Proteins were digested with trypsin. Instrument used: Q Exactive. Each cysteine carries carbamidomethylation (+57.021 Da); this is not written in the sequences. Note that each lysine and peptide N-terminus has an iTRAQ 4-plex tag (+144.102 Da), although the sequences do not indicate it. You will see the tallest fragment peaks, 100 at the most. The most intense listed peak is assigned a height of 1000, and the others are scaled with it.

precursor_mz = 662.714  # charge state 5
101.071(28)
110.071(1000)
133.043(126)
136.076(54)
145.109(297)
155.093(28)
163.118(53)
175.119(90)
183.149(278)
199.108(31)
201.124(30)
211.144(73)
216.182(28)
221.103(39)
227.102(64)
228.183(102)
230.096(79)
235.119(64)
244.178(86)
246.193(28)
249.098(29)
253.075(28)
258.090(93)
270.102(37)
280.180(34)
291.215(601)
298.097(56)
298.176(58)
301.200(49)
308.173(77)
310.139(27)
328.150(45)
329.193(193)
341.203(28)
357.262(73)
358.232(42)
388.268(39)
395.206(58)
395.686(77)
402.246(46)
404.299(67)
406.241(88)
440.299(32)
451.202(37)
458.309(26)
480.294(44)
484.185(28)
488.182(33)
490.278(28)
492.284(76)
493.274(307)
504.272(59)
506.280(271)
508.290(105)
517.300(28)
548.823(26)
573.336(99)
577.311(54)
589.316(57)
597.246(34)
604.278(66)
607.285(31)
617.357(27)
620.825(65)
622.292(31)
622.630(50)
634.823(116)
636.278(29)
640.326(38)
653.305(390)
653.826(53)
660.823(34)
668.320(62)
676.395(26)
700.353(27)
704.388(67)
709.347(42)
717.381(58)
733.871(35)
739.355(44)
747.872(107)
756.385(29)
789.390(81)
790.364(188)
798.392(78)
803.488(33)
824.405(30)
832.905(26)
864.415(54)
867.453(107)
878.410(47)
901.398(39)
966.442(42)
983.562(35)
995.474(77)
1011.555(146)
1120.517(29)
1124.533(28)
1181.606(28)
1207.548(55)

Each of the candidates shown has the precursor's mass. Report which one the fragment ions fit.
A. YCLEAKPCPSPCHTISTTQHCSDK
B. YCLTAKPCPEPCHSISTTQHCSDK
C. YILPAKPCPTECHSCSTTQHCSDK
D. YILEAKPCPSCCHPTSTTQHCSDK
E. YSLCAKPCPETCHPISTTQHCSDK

The peptide is YSLCAKPCPETCHPISTTQHCSDK (E). Matched ions (b and y): 13 for A, 13 for B, 10 for C, 10 for D and 23 for E.

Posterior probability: 0.99
Fragment matches: {"101.071": "imm. Q", "110.071": "imm. H", "133.043": "imm. C(cam)", "136.076": "imm. Y", "145.109": "intact tag", "183.149": "internal PI-CO", "199.108": "internal PE-CO", "201.124": "internal SL", "211.144": "internal PI", "227.102": "internal PE", "230.096": "internal PC-CO", "235.119": "internal HP", "258.090": "internal PC", "270.102": "internal CH-CO", "280.180": "a1+", "291.215": "y1+", "298.097": "internal CH", "298.176": "internal PIS", "308.173": "b1+", "310.139": "internal PET-H2O", "328.150": "internal PET", "395.206": "b2+", "395.686": "y5++", "406.241": "y2+", "451.202": "y6-NH3++", "480.294": "a3+", "484.185": "internal PCPE", "488.182": "internal CPET", "490.278": "b3-H2O+", "493.274": "y3+", "504.272": "internal CAK", "506.280": "b6++", "508.290": "b3+", "604.278": "y9++", "617.357": "internal LCAK", "634.823": "b8++", "636.278": "y4-NH3+", "640.326": "a4+", "653.305": "y4+", "660.823": "y10++", "668.320": "b4+", "709.347": "y11++", "739.355": "b5+", "747.872": "b10++", "789.390": "b11-H2O++", "790.364": "y5+", "798.392": "b11++", "878.410": "b12++", "901.398": "y6-NH3+", "983.562": "a6+", "995.474": "b14++", "1011.555": "b6+", "1120.517": "y8+", "1207.548": "y9+"}